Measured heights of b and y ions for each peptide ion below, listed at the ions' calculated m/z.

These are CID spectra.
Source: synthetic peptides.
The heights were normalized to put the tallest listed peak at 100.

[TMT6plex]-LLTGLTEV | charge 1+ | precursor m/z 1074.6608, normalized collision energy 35
343.254	9	b(1)
456.338	22	b(2)
557.386	21	b(3)
614.407	36	b(4)
727.492	65	b(5)
732.414	3	y(7)
828.539	51	b(6)
957.582	100	b(7)

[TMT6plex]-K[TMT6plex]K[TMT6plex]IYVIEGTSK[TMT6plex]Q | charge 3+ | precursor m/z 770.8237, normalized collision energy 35
472.847	22	b(2)++
504.334	9	y(2)
529.389	42	b(3)++
587.428	9	b(1)
591.366	16	y(3)
610.920	79	b(4)++
660.455	100	b(5)++
683.893	6	y(10)++
692.414	13	y(4)
716.997	86	b(6)++
749.435	73	y(5)
781.518	65	b(7)++
810.029	18	b(8)++
860.552	27	b(9)++
862.522	12	y(11)++
878.478	48	y(6)
904.068	14	b(10)++
944.686	3	b(2)
991.562	44	y(7)
1057.770	4	b(3)
1082.697	3	b(11)++
1090.631	18	y(8)
1220.833	3	b(4)
1253.694	13	y(9)
1319.902	4	b(5)
1366.778	4	y(10)
1432.986	1	b(6)
1562.028	3	b(7)

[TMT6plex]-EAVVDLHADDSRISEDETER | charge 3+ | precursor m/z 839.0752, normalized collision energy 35
359.213	8	b(1)
405.209	8	y(3)
430.250	8	b(2)
497.282	3	b(7)++
529.318	13	b(3)
534.252	38	y(4)
567.773	2	y(9)++
590.314	5	b(9)++
611.289	100	y(10)++
628.387	8	b(4)
647.827	7	b(10)++
649.279	17	y(5)
668.802	38	y(11)++
691.344	5	b(11)++
726.316	5	y(12)++
743.414	80	b(5)
761.834	8	y(13)++
769.394	12	b(12)++
778.321	5	y(6)
825.936	3	b(13)++
830.364	8	y(14)++
856.498	15	b(6)
865.353	12	y(7)
869.452	2	b(14)++
886.906	90	y(15)++
933.973	15	b(15)++
944.419	7	y(16)++
978.437	10	y(8)
991.487	67	b(16)++
993.557	15	b(7)
1043.488	5	y(18)++
1056.008	13	b(17)++
1064.594	5	b(8)
1079.006	5	y(19)++
1106.532	3	b(18)++
1134.539	3	y(9)
1171.053	28	b(19)++
1179.621	30	b(9)
1221.571	5	y(10)
1294.648	22	b(10)
1336.598	2	y(11)
1522.662	3	y(13)

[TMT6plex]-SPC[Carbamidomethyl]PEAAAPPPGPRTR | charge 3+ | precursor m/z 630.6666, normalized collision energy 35
276.167	2	y(2)
293.675	1	y(5)++
317.202	9	b(1)
342.201	16	y(6)++
390.727	33	y(7)++
439.254	100	y(8)++
474.772	11	y(9)++
510.291	4	y(10)++
529.320	3	y(4)
545.809	50	y(11)++
574.286	73	b(3)
586.342	4	y(5)
610.331	3	y(12)++
658.857	8	y(13)++
683.395	23	y(6)
738.872	2	y(14)++
780.448	36	y(7)
787.399	51	y(15)++
800.381	29	b(5)
807.917	7	b(14)++
858.440	10	b(15)++
871.418	12	b(6)
877.500	68	y(8)
942.455	26	b(7)
948.537	5	y(9)
1013.492	68	b(8)
1019.574	3	y(10)
1090.612	2	y(11)

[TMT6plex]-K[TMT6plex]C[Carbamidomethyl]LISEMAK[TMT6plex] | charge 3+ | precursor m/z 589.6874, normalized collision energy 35
188.642	4	y(1)++
289.680	2	y(3)++
294.218	7	b(1)++
374.233	36	b(2)++
376.276	48	y(1)
430.775	93	b(3)++
447.313	46	y(2)
487.317	100	b(4)++
510.802	11	y(7)++
530.833	61	b(5)++
578.353	59	y(3)
595.354	46	b(6)++
660.875	32	b(7)++
696.393	30	b(8)++
707.396	25	y(4)
747.459	4	b(2)
794.428	79	y(5)
860.543	5	b(3)
907.512	21	y(6)
973.627	5	b(4)
1020.596	18	y(7)
1060.659	2	b(5)
1180.627	4	y(8)
1189.702	2	b(6)
1320.742	2	b(7)
1391.779	2	b(8)

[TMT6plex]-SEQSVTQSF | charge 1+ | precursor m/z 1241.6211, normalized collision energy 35
446.245	13	b(2)
574.303	30	b(3)
661.335	45	b(4)
760.404	74	b(5)
796.384	2	y(7)
861.452	49	b(6)
925.426	4	y(8)
989.510	100	b(7)
1076.542	70	b(8)

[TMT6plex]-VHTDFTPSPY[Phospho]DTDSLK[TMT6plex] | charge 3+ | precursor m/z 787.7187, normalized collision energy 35
329.239	2	b(1)
341.690	3	b(4)++
376.276	14	y(1)
415.224	3	b(5)++
466.298	7	b(2)
489.360	7	y(2)
557.790	7	b(8)++
567.345	1	b(3)
575.765	2	y(7)++
576.392	18	y(3)
606.317	1	b(9)++
624.292	87	y(8)++
667.808	3	y(9)++
682.372	9	b(4)
691.419	12	y(4)
716.334	100	y(10)++
727.831	5	b(10)++
766.858	12	y(11)++
792.466	4	y(5)
829.441	11	b(5)
835.869	5	b(12)++
840.392	3	y(12)++
893.382	18	b(13)++
907.493	6	y(6)
930.488	53	b(6)
936.898	5	b(14)++
993.440	3	b(15)++
1114.573	33	b(8)
1150.523	2	y(7)
1247.576	14	y(8)
1334.608	4	y(9)
1431.661	2	y(10)

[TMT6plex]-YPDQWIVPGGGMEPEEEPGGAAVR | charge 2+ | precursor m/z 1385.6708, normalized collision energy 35
393.234	2	b(1)
605.313	28	b(3)
627.357	15	y(7)
733.372	7	b(4)
756.400	5	y(8)
885.442	5	y(9)
919.451	20	b(5)
1014.485	1	y(10)
1032.535	42	b(6)
1111.538	27	y(11)
1131.604	64	b(7)
1189.558	1	y(23)++
1228.656	1	b(8)
1240.580	2	y(12)
1285.678	3	b(9)
1342.699	2	b(10)
1428.642	2	y(14)
1485.664	5	y(15)
1530.761	2	b(12)
1542.685	7	y(16)
1639.738	100	y(17)
1659.804	9	b(13)
1738.807	18	y(18)
1851.891	7	y(19)
1885.899	2	b(15)